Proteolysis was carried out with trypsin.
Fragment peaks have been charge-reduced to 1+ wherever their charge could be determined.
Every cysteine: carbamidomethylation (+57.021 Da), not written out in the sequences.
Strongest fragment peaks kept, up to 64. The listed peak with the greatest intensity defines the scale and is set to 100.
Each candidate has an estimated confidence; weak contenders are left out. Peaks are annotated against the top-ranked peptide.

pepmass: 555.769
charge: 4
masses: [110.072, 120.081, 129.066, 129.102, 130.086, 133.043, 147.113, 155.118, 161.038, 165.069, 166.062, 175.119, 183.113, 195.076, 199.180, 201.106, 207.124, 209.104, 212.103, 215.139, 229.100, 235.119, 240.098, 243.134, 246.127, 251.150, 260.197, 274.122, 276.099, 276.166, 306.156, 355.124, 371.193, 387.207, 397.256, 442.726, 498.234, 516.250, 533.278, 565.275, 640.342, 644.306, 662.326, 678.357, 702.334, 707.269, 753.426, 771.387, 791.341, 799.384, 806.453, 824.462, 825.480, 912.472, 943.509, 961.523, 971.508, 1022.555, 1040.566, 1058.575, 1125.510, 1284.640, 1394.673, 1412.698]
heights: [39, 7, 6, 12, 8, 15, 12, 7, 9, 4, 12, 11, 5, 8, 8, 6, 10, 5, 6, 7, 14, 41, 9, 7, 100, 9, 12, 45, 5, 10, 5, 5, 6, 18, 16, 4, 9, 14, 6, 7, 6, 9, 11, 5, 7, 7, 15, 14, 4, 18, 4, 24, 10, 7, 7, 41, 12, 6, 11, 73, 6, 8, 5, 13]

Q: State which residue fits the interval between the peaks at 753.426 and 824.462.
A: Observed difference: 71.036. Matching residue: alanine (A). Residue mass: 71.037.

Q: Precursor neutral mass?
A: Taking the proton mass 1.00728 off the m/z and then multiplying by 4 gives 2219.047 Da.

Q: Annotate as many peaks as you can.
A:
147.113,y1 +K
260.197,y2 +L
397.256,y3 +H
640.342,y5 +QD
753.426,y6 +L
824.462,y7 +A
961.523,y8 +H
1058.575,y9 +P
274.122,b2 +CI
387.207,b3 +L
516.250,b4 +E
644.306,b5 +Q
791.341,b6 +M[Oxidation]
129.102,y1-H2O
130.086,y1-NH3
806.453,y7-H2O
943.509,y8-H2O
1040.566,y9-H2O
1284.640,y11-NH3
1412.698,y12-NH3
498.234,b4-H2O
133.043,a1
246.127,a2
207.124,PH-CO internal
209.104,HA internal
215.139,LE-CO internal
235.119,PH internal
243.134,LE internal
251.150,HL internal
276.099,QM[Oxidation] internal
306.156,PHA internal
371.193,LEQ internal
662.326,PHALQD internal
110.072,immonium H

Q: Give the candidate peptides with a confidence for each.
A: CILEQM[Oxidation]QQDPHALQDHLK 99%

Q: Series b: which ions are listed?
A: b2, b3, b4, b5 and b6.

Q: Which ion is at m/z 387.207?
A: Ion b3 is the peak at m/z 387.207: the first 3 residues (CIL), charge 1+.

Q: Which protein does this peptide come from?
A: Stress-induced-phosphoprotein 1 (LOC118265050, A0A9R0CYE0, Spodoptera frugiperda), residues 503 to 520; number of other genes with the same peptide: 1.

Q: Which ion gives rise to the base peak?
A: You are looking at a2 at m/z 246.127, which corresponds to the first 2 residues (CI), charge 1+, minus CO.